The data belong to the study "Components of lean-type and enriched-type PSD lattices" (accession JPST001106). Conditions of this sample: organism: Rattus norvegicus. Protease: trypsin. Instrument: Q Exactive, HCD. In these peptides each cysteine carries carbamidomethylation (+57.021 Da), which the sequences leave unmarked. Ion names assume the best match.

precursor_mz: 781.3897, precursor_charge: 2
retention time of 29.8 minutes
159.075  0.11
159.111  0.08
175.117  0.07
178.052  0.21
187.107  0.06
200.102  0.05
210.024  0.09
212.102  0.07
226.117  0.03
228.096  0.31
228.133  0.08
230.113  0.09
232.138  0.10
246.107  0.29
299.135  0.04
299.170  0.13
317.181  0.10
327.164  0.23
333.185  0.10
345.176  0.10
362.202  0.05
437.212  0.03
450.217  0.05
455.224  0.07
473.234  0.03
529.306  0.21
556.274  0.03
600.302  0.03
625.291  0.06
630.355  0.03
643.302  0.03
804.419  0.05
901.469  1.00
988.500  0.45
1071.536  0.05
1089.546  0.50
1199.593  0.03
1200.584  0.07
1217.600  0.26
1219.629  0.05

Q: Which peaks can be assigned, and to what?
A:
ion	m/z
y1	175.117
y2	232.138
y3	333.185
y5	529.306
y6	630.355
y8	804.419
y9	901.469
y10	988.500
y11	1089.546
y12	1217.600
b2	159.075
b3	246.107
b4	345.176
b5	473.234
y11-18	1071.536
y12-18	1199.593
y12-17	1200.584
y12-18^2	600.302
b3-18	228.096
b4-18	327.164
b5-18	455.224
b6-18	556.274
b7-18	643.302
a4	317.181
int(SV-28)	159.111
int(SV)	187.107
int(QT-18)	212.102
int(VQ)	228.133
int(QT)	230.113

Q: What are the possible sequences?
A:
- TGSVQTSPSSTPVTGR 99%

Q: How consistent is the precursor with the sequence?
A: Calc. m/z 781.3945, error -6.1 ppm.

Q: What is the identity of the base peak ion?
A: The peak at m/z 901.469 belongs to y9, i.e. the last 9 residues (PSSTPVTGR), charge 1+.